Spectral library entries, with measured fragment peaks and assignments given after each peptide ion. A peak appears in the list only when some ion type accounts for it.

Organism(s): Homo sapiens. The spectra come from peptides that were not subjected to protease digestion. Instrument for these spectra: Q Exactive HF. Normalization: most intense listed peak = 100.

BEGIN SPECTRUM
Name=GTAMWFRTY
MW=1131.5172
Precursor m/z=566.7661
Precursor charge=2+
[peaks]
mz 772.380 intens 100 [y5]
mz 903.421 intens 43 [y6]
mz 586.300 intens 43 [y4]
mz 974.458 intens 36 [y7]
mz 212.104 intens 27 [b3-H2O]
mz 439.231 intens 8 [y3]
mz 230.114 intens 6 [b3]
mz 159.092 intens 6 [imm W]
mz 755.353 intens 5 [y5-NH3]
mz 159.077 intens 5 [b2]
mz 141.066 intens 5 [b2-H2O]
mz 120.081 intens 5 [imm F]
mz 850.406 intens 5 [b7]
mz 131.082 intens 4 [a2]
mz 182.082 intens 3 [y1]
mz 361.155 intens 2 [b4]
mz 136.076 intens 2 [imm Y]
mz 283.130 intens 2 [y2]
END SPECTRUM
Probability correct: 99%

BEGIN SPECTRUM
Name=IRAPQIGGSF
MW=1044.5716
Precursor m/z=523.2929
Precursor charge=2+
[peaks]
mz 679.427 intens 100 [b6]
mz 793.470 intens 98 [b8]
mz 880.503 intens 90 [b9]
mz 566.342 intens 79 [b5]
mz 166.087 intens 63 [y1]
mz 736.449 intens 62 [b7]
mz 120.081 intens 56 [imm F]
mz 651.432 intens 47 [a6]
mz 253.119 intens 45 [y2]
mz 235.108 intens 31 [y2-H2O]
mz 349.152 intens 30 [y4-H2O]
mz 852.508 intens 25 [a9]
mz 862.493 intens 17 [b9-H2O]
mz 292.130 intens 13 [y3-H2O]
mz 270.193 intens 13 [b2]
mz 202.083 intens 12 [int(GGS)]
END SPECTRUM
Probability correct: 99%

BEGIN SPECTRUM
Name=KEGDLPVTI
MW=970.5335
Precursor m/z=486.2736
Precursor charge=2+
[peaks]
mz 739.401 intens 100 [b7]
mz 233.150 intens 66 [y2]
mz 543.279 intens 56 [b5]
mz 840.448 intens 46 [b8]
mz 132.102 intens 29 [y1]
mz 711.406 intens 24 [a7]
mz 640.332 intens 24 [b6]
mz 822.438 intens 20 [b8-H2O]
mz 215.140 intens 9 [y2-H2O]
mz 411.262 intens 5 [y4-H2O]
mz 430.195 intens 5 [b4]
mz 525.268 intens 5 [b5-H2O]
mz 812.453 intens 5 [a8]
mz 721.390 intens 4 [b7-H2O]
mz 240.135 intens 4 [b2-H2O]
mz 197.129 intens 4 [int(PV)]
mz 201.124 intens 4 [int(VT)]
mz 169.134 intens 4 [int(PV-CO)]
mz 412.184 intens 4 [b4-H2O]
END SPECTRUM
Probability correct: 99%

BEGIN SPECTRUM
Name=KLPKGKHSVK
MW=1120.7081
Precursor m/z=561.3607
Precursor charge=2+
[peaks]
mz 1121.718 intens 100 [p]
mz 880.540 intens 59 [y8]
mz 129.102 intens 13 [y1-H2O]
mz 993.623 intens 11 [y9]
mz 862.529 intens 5 [y8-H2O]
mz 975.612 intens 4 [b9]
mz 242.187 intens 4 [b2]
mz 655.392 intens 3 [y6]
mz 783.487 intens 2 [y7]
mz 147.113 intens 1 [y1]
mz 110.072 intens 1 [imm H]
END SPECTRUM
Probability correct: 99%

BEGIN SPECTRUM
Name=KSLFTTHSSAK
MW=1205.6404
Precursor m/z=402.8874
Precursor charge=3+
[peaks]
mz 878.440 intens 100 [y8]
mz 731.371 intens 67 [y7]
mz 129.103 intens 63 [y1-H2O]
mz 529.275 intens 41 [y5]
mz 630.323 intens 35 [y6]
mz 120.081 intens 33 [imm F]
mz 392.216 intens 31 [y4]
mz 110.072 intens 23 [imm H]
mz 201.124 intens 20 [y2-NH3]
mz 130.087 intens 16 [y1-NH3]
mz 1078.556 intens 16 [y10]
mz 860.430 intens 14 [y8-H2O]
mz 147.113 intens 13 [y1]
mz 991.526 intens 10 [y9]
mz 305.183 intens 6 [y3]
mz 713.361 intens 6 [y7-H2O]
mz 1206.654 intens 6 [p]
mz 218.151 intens 6 [y2]
mz 660.373 intens 5 [b6-H2O]
mz 315.665 intens 5 [y6²⁺]
mz 612.312 intens 5 [y6-H2O]
mz 511.264 intens 5 [y5-H2O]
mz 430.719 intens 5 [y8-H2O²⁺]
END SPECTRUM
Probability correct: 99%